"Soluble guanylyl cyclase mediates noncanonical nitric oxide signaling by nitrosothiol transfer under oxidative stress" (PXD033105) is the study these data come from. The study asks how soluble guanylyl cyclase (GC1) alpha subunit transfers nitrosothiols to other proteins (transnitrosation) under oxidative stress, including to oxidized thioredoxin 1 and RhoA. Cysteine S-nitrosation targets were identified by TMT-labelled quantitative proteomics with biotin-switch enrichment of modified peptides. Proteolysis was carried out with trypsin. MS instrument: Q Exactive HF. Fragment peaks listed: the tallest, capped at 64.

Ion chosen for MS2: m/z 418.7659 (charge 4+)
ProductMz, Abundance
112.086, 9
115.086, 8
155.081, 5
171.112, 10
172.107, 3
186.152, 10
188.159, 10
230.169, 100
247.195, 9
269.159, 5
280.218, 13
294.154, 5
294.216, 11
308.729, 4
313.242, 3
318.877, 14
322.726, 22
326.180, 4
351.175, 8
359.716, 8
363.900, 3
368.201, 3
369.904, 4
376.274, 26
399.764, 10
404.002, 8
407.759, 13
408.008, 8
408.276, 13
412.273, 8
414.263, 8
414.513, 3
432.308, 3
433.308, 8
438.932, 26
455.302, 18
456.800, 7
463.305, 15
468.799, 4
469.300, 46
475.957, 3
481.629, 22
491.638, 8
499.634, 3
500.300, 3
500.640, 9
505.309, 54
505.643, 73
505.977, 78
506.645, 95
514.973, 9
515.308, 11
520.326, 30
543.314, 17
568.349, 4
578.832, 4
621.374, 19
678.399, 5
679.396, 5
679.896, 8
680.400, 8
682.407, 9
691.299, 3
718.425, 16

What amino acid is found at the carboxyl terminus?
Lysine, K.

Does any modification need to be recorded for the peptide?
Yes, list a TMT 6/10/11-plex tag on the N-terminus, a TMT 6/10/11-plex tag on K1 and a TMT 6/10/11-plex tag on K10.

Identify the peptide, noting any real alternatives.
1. [+229.1629]-K[+229.1629]GPGRPTGSK[+229.1629], secure

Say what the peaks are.
230.17 [tag ion]; 469.30 [b5-17(2+)]; 520.33 [y3]; 376.27 [y1]; 322.73 [b2(2+)]; 621.37 [y4]; 543.31 [y9(2+)]; 718.43 [y5]; 463.31 [y2]; 318.88 [b5(3+)]; 294.22 [b1(2+)]; 399.76 [b4(2+)]; 112.09 [imm(R-17)]; 359.72 [y5(2+)]; 414.26 [p-18(4+)]; 568.35 [b7-17(2+)]; 368.20 [int(GPGR)]; 414.51 [p-17(4+)]

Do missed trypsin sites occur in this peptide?
1 in total, after K1.